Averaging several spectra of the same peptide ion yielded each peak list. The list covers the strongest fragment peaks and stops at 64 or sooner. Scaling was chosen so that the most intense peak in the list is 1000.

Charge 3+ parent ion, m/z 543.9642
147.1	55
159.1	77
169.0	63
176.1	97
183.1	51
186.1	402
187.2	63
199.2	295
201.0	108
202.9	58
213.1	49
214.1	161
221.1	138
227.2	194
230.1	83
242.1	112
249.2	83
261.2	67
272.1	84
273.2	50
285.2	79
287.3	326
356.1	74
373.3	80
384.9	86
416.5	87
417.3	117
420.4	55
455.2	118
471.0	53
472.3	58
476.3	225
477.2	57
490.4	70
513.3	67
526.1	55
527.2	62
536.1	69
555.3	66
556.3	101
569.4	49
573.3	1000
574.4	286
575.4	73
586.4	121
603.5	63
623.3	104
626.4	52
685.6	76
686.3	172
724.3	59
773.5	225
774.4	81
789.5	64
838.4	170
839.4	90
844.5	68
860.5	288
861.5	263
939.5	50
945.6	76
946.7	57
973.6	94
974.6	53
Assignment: NVAAVMVTASLPPFGR
Probability: 0.99
Mods: none
Order not shown by the fragments: N1-V2, F14-R16
Fragment annotation: 186.1: a2 | 214.1: b2 | 285.2: b3 | 287.3: y5++ | 356.1: b4 | 384.9: b8-H2O++ | 455.2: b5 | 476.3: y4 | 477.2: y4 isotope | 555.3: y5-H2O | 556.3: y5-NH3 | 573.3: y5 | 574.4: y5 isotope | 586.4: b6 | 626.4: b13++ | 686.3: y6 | 773.5: y7 | 774.4: y7 isotope | 844.5: y8 | 945.6: y9 | 946.7: y9 isotope

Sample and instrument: Origin (species): Escherichia coli. Precursors were fragmented using HCD. Fragment tolerance: 0.5 m/z.